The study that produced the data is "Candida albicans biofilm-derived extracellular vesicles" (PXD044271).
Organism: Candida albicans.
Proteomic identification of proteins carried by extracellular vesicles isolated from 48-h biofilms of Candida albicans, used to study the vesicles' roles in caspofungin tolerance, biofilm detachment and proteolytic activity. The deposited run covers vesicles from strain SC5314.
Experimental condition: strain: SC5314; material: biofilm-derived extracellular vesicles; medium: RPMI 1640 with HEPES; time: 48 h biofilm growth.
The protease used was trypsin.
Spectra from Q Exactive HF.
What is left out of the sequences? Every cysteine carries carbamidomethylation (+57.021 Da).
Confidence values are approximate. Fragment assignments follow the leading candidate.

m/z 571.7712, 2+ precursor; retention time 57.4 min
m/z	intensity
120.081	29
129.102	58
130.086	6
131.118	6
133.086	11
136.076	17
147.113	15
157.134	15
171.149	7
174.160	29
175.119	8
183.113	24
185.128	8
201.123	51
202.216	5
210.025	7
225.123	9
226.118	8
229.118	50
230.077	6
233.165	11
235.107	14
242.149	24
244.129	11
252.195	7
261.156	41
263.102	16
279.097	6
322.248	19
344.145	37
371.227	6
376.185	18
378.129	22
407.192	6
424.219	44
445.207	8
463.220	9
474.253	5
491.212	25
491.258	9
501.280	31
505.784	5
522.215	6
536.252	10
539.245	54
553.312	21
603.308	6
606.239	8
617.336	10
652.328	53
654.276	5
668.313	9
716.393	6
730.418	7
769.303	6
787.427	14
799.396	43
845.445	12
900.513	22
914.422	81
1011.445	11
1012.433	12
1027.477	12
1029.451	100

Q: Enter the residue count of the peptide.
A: The peptide is 9 residues long.

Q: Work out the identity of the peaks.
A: 147.113 (y1+); 261.156 (y2+); 424.219 (y3+); 539.245 (y4+); 652.328 (y5+); 799.396 (y6+); 914.422 (y7+); 1029.451 (y8+); 229.118 (b2+); 344.145 (b3+); 491.212 (b4+); 129.102 (y1-H2O+); 130.086 (y1-NH3+); 244.129 (y2-NH3+); 407.192 (y3-NH3+); 522.215 (y4-NH3+); 1011.445 (y8-H2O+); 1012.433 (y8-NH3+); 201.123 (a2+); 463.220 (a4+); 235.107 (int DF-CO); 263.102 (int DF); 279.097 (int DY); 376.185 (int DFL); 378.129 (int DDF); 120.081 (imm(F)); 136.076 (imm(Y))

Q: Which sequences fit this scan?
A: {"IDDFLDYNK": 0.99}

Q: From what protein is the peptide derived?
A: DUF1014-domain-containing protein (CAALFM_C204490WA, A0A1D8PH93), residues 104 to 112.

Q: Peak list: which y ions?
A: y1, y2, y3, y4, y5, y6, y7 and y8.

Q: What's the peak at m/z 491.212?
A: Ion: b4+. m/z: 491.212. Corresponds to the first 4 residues (IDDF), charge 1+.

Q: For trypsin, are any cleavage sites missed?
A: Zero missed sites.